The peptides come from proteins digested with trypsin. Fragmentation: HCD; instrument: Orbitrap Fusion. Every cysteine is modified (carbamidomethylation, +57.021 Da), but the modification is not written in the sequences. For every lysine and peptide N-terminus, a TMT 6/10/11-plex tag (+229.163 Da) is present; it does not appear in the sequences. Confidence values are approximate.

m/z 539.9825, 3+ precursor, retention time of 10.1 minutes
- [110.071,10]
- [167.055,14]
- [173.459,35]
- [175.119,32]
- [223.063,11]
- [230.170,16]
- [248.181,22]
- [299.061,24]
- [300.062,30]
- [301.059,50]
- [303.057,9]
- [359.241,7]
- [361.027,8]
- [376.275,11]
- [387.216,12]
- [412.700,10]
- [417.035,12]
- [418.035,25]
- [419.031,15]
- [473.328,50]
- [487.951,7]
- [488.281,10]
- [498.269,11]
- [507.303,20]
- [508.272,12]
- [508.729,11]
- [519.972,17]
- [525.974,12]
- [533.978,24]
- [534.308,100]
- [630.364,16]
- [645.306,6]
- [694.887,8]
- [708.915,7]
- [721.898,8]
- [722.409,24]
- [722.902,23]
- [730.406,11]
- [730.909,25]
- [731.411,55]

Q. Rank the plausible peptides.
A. EKEREEIAR (95%)

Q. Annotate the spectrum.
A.
| m/z | ion |
|---|---|
| 175.12 | y1 |
| 359.24 | y3 |
| 488.28 | y4 |
| 387.22 | y6 2+ |
| 630.36 | b6 2+ |
| 722.41 | b8 2+ |
| 533.98 | p-H2O 3+ |
| 534.31 | p-NH3 3+ |
| 230.17 | tag ion |

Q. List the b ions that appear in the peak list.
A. b6 and b8.

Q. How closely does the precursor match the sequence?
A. The error is +0.3 ppm relative to the theoretical m/z of 539.9823.

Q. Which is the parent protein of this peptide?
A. Nuclear receptor coactivator 5 (NCOA5, Q9HCD5), residues 303 to 311.